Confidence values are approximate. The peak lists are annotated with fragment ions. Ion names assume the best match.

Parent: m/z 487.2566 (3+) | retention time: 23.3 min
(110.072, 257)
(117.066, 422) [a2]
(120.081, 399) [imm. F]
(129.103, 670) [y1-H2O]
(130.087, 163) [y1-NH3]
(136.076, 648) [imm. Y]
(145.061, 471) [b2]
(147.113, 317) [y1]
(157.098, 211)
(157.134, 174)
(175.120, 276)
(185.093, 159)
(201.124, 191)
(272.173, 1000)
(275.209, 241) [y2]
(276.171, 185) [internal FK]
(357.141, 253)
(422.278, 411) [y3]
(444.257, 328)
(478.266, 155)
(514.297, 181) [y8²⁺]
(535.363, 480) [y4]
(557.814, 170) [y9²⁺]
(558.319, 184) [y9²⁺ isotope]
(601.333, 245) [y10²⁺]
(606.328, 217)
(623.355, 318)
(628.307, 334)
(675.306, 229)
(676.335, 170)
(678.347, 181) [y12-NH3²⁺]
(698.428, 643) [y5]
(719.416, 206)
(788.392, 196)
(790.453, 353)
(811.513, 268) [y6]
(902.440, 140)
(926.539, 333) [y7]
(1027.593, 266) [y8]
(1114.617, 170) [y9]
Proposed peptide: SGNSSTDLYLFKK, 99%
Chemical formula: C65H102N16O22; Backbone bonds with an ion: 11 of 12; Organism: Methanococcus maripaludis; Precursor neutral mass: 1458.748 Da

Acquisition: The study covers Nitratidesulfovibrio vulgaris str. Hildenborough and Methanococcus maripaludis S2. Experimental condition: material: whole cells; medium: CCMA medium, anaerobic, 37 °C; time: stationary phase. The peptides result from digestion with trypsin. The instrument in this experiment was Orbitrap Exploris 480; ions were fragmented by HCD.